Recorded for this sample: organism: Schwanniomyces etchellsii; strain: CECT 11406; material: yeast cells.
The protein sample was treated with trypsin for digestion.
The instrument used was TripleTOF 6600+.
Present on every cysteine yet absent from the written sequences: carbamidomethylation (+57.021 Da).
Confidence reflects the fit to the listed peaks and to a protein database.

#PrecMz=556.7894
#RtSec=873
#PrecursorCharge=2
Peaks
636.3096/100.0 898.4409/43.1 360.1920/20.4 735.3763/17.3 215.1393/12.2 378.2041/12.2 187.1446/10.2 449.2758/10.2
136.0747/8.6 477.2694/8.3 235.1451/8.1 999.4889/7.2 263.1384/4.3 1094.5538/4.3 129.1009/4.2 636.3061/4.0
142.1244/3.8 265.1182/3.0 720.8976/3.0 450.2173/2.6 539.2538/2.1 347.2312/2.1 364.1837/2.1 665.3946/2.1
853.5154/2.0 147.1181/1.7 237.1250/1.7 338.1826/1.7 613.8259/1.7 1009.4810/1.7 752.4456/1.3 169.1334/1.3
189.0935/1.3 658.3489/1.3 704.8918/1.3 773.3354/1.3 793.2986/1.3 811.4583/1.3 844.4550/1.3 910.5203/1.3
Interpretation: LTYVPNSYR, 0.99
Mods: none | Molecular formula: C51H77N13O15 | Intensity explained: 86% | Bonds covered: 6 of 8 | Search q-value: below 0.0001 | Observed mass: 1111.564 Da
Fragment matches: 338.18 is y2, 539.25 is y4, 636.31 is y5, 735.38 is y6, 898.44 is y7, 999.49 is y8, 215.14 is b2, 378.20 is b3, 477.27 is b4, 360.19 is b3-H2O, 187.14 is a2, 449.28 is a4, 235.15 is int(YV-CO), 237.13 is int(TY-CO), 263.14 is int(YV), 265.12 is int(TY), 364.18 is int(TYV), 136.07 is Y immonium